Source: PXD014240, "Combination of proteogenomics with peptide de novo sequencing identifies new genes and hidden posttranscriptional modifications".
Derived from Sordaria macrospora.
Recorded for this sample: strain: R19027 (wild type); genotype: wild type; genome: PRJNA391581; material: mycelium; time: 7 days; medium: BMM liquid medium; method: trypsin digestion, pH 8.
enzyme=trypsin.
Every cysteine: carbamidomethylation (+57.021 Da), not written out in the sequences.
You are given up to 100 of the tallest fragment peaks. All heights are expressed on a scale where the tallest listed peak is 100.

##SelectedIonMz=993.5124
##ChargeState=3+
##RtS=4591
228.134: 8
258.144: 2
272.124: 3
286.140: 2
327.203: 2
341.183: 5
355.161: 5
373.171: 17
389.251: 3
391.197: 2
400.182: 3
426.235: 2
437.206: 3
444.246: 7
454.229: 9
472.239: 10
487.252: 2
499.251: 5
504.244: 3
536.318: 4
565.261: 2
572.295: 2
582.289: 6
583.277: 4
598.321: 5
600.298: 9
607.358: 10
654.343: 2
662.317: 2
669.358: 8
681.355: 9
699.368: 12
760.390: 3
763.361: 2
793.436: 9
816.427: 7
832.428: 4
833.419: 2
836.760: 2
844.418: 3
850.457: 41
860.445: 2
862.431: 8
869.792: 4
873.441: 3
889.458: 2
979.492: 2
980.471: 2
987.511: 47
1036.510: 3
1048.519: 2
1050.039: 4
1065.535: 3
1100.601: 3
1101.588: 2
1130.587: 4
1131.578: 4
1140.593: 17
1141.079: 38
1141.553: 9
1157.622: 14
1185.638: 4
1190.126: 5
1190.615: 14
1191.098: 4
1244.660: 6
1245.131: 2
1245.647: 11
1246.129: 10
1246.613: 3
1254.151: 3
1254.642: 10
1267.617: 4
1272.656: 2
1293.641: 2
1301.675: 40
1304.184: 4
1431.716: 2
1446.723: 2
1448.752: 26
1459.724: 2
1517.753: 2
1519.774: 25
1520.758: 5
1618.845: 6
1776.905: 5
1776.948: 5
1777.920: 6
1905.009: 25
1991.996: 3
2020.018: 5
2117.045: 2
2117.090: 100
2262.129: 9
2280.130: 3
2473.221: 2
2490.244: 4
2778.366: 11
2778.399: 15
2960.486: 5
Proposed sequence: SLGDVQVYPDKGTVAFGSGLHGWAFTIR
Estimated confidence: 0.99
Modifications: none
Formula: C137H204N36O39
Monoisotopic mass: 2977.5086 Da
Share of listed intensity explained: 75%
Protein's organism: Sordaria macrospora
Neutral mass: 2977.515 Da
Explained peaks: 389.251 y3; 536.318 y4; 607.358 y5; 793.436 y6; 850.457 y7; 987.511 y8; 1100.601 y9; 1157.622 y10; 1244.660 y11; 1301.675 y12; 1448.752 y13; 1519.774 y14; 760.390 y14²⁺; 1618.845 y15; 860.445 y16²⁺; 1776.905 y17; 1905.009 y18; 2020.018 y19; 2117.090 y20; 2280.130 y21; 1140.593 y21²⁺; 1190.126 y22²⁺; 1254.151 y23²⁺; 2778.399 y26; 258.144 b3; 373.171 b4; 472.239 b5; 600.298 b6; 699.368 b7; 862.431 b8; 1459.724 b14; 1991.996 b20; 833.419 y7-NH3; 1431.716 y13-NH3; 1050.039 y20-H2O²⁺; 2262.129 y21-H2O; 1131.578 y21-H2O²⁺; 2490.244 y23-NH3; 1245.131 y23-H2O²⁺; 1245.647 y23-NH3²⁺; 355.161 b4-H2O; 454.229 b5-H2O; 582.289 b6-H2O; 583.277 b6-NH3; 681.355 b7-H2O; 844.418 b8-H2O; 444.246 a5; 228.134 internal VQ; 272.124 internal GDV; 286.140 internal LGD; 327.203 internal VQV; 341.183 internal PDK; 391.197 internal QVY; 400.182 internal GDVQ; 499.251 internal PDKGT; 504.244 internal YPDK; 598.321 internal PDKGTV; 1777.920 y17 iso1